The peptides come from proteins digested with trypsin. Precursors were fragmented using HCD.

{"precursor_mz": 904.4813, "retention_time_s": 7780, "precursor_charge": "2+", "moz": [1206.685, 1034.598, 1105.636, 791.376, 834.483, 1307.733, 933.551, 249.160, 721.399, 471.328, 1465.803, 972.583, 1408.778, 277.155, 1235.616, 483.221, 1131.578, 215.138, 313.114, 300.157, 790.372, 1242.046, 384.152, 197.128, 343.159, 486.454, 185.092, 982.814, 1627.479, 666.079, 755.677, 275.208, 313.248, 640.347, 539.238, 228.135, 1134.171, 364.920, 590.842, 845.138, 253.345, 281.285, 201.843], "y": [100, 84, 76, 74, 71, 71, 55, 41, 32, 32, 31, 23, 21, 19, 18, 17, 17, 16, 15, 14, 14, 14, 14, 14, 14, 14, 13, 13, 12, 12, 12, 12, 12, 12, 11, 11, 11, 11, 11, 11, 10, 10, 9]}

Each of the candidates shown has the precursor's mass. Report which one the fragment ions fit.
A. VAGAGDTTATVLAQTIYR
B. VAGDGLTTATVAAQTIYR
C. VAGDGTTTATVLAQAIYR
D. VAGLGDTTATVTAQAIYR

The peptide is VAGDGTTTATVLAQAIYR (C). b and y ions with a match: 1 for A, 4 for B, 11 for C and 2 for D.

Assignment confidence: near certain, 99%
Explained peaks: 228.135 b3, 249.160 int(IY-CO), 277.155 int(IY), 343.159 b4, 483.221 b6-H2O, 721.399 y6, 834.483 y7, 933.551 y8, 1034.598 y9, 1105.636 y10, 1206.685 y11, 1307.733 y12, 1408.778 y13, 1465.803 y14